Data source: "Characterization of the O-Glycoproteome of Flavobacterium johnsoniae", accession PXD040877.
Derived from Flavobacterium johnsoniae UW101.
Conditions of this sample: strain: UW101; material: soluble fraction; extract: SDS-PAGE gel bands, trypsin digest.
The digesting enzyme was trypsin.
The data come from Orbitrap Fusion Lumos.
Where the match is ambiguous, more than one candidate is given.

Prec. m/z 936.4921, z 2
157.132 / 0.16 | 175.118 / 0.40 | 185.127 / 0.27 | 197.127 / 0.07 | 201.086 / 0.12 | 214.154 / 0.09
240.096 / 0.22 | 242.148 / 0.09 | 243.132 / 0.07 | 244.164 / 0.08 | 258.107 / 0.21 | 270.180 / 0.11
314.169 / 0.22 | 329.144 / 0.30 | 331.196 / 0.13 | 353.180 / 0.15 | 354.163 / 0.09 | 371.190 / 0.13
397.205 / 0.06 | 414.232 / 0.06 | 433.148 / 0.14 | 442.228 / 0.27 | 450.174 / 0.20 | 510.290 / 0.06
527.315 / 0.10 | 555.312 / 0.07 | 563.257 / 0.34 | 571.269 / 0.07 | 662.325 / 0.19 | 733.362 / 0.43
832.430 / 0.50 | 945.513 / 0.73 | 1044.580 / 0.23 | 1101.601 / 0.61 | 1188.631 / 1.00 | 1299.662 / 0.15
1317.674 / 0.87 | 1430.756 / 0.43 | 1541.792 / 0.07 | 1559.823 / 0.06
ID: IAEQLESGVIVAVIC(cam)DR
Reliability: 0.99
Modified residues: carbamidomethylation on C15
Molecular formula: C80H138N22O27S
Backbone bonds with an ion: 14 of 16
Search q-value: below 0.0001
Source protein: Cysteine synthase (cysM, A5FGY3)
Position in protein: 268-284
Species: Flavobacterium johnsoniae
Order taken from the database: I1-A2, C15-D16
Annotated peaks: 157.132 [a2] | 175.118 [y1] | 185.127 [b2] | 201.086 [int AE] | 214.154 [int QL-28] | 240.096 [int EQ-18] | 242.148 [int QL] | 243.132 [int LE] | 258.107 [int EQ] | 270.180 [int GVI] | 314.169 [b3] | 329.144 [int AEQ] | 353.180 [int EQL-18] | 371.190 [int EQL] | 414.232 [a4] | 433.148 [y3-17] | 442.228 [b4] | 450.174 [y3] | 527.315 [a5] | 555.312 [b5] | 563.257 [y4] | 662.325 [y5] | 733.362 [y6] | 832.430 [y7] | 945.513 [y8] | 1044.580 [y9] | 1101.601 [y10] | 1188.631 [y11] | 1299.662 [y12-18] | 1317.674 [y12] | 1430.756 [y13] | 1541.792 [y14-17]